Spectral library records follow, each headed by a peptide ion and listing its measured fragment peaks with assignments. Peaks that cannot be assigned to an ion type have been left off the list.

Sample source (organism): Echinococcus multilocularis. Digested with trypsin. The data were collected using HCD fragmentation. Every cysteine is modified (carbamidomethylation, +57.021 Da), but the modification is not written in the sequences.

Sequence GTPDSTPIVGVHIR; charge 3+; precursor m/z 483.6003
1. 110.072	50 "imm(H)"
2. 131.082	30 "a2"
3. 159.076	25 "b2"
4. 175.119	53 "y1"
5. 213.135	13 "y3++"
6. 282.109	10 "internal-PDS-H2O"
7. 288.203	9 "y2"
8. 291.179	10 "y5++"
9. 300.119	14 "internal-PDS"
10. 340.714	13 "y6++"
11. 401.166	24 "internal-TPDS"
12. 425.261	28 "y3"
13. 445.783	29 "y8++"
14. 498.219	20 "internal-PDSTP"
15. 524.330	14 "y4"
16. 564.328	8 "y5-NH3"
17. 581.352	100 "y5"
18. 611.302	12 "internal-PDSTPI"
19. 680.421	83 "y6"
20. 793.500	14 "y7"
21. 890.557	70 "y8"
Posterior probability: 0.99

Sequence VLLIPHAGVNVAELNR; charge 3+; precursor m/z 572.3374
1. 158.092	3 "y1-NH3"
2. 173.092	3 "internal-AE-CO"
3. 175.119	17 "y1"
4. 181.108	4 "internal-HA-CO"
5. 185.165	100 "a2"
6. 186.124	6 "internal-VN-CO"
7. 199.180	25 "internal-LL-CO"
8. 201.089	4 "internal-AE"
9. 209.103	14 "internal-HA"
10. 213.160	52 "b2"
11. 214.119	4 "internal-VN"
12. 227.175	14 "internal-LL"
13. 235.119	85 "internal-PH"
14. 272.135	5 "y2-NH3"
15. 289.160	4 "y2"
16. 306.156	10 "internal-PHA"
17. 326.243	9 "b3"
18. 363.178	5 "internal-PHAG"
19. 365.192	3 "internal-HAGV"
20. 402.246	15 "y3"
21. 462.245	7 "internal-PHAGV"
22. 513.276	3 "y4-H2O"
23. 531.289	14 "y4"
24. 576.287	13 "internal-PHAGVN"
25. 581.312	5 "y11-H2O++"
26. 581.806	3 "y11-NH3++"
27. 590.315	38 "y11++"
28. 602.326	30 "y5"
29. 629.837	5 "y12-H2O++"
30. 630.333	7 "y12-NH3++"
31. 638.840	46 "y12++"
32. 695.382	3 "y13++"
33. 701.397	8 "y6"
34. 815.435	16 "y7"
35. 914.505	6 "y8"
36. 971.525	43 "y9"
37. 1014.606	4 "b10"
38. 1025.539	3 "y10-NH3"
39. 1042.564	64 "y10"
40. 1179.620	10 "y11"
41. 1276.675	14 "y12"
Posterior probability: 0.99

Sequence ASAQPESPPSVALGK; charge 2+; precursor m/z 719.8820
1. 101.071	32 "imm(Q)"
2. 102.055	13 "imm(E)"
3. 129.102	34 "y1-H2O"
4. 130.087	14 "y1-NH3"
5. 131.082	34 "a2"
6. 141.066	11 "b2-H2O"
7. 147.113	21 "y1"
8. 159.076	71 "b2"
9. 167.081	11 "internal-SP-H2O"
10. 172.108	8 "internal-AQ-CO"
11. 185.092	8 "internal-SP"
12. 199.108	10 "internal-PE-CO"
13. 200.103	49 "internal-AQ"
14. 204.134	14 "y2"
15. 212.103	52 "b3-H2O"
16. 227.102	16 "internal-PE"
17. 230.114	15 "b3"
18. 287.135	16 "internal-SAQ"
19. 314.135	11 "internal-PES"
20. 317.219	6 "y3"
21. 340.162	6 "b4-H2O"
22. 388.255	12 "y4"
23. 541.299	13 "y11++"
24. 596.325	9 "y12-H2O++"
25. 671.409	11 "y7"
26. 768.461	68 "y8"
27. 855.493	33 "y9"
28. 984.535	9 "y10"
29. 1081.587	100 "y11"
Posterior probability: 0.99

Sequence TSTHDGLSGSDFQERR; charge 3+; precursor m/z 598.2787
1. 143.117	7 "internal-GL-CO"
2. 158.092	9 "y1-NH3"
3. 161.092	18 "a2"
4. 166.114	28 "y2++"
5. 171.076	12 "b2-H2O"
6. 171.112	6 "internal-GL"
7. 175.119	51 "y1"
8. 189.088	12 "b2"
9. 239.114	16 "internal-TH"
10. 253.094	16 "internal-HD"
11. 258.145	10 "internal-GLS"
12. 331.219	10 "y2"
13. 354.141	7 "internal-THD"
14. 368.199	57 "y5++"
15. 443.235	7 "y3-NH3"
16. 501.902	50 "y13+++"
17. 535.584	13 "y14+++"
18. 541.253	17 "y9++"
19. 542.225	8 "b5"
20. 564.595	10 "y15+++"
21. 589.284	22 "y10-NH3++"
22. 626.308	100 "y11++"
23. 674.814	8 "y12-H2O++"
24. 683.821	96 "y12++"
25. 743.349	7 "y13-H2O++"
26. 752.350	31 "y13++"
27. 802.873	14 "y14++"
28. 1064.473	7 "y9-NH3"
Posterior probability: 0.99

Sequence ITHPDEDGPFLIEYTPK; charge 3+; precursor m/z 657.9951
1. 136.076	55 "imm(Y)"
2. 147.113	33 "y1"
3. 215.139	12 "b2"
4. 226.155	20 "y2-H2O"
5. 244.165	100 "y2"
6. 345.213	20 "y3"
7. 352.198	17 "b3"
8. 481.712	11 "b9++"
9. 490.268	13 "y4-H2O"
10. 508.278	16 "y4"
11. 637.319	43 "y5"
12. 750.403	52 "y6"
13. 863.485	24 "y7"
14. 865.366	64 "b8"
15. 1081.498	11 "a10"
16. 1109.490	34 "b10"
Posterior probability: 0.99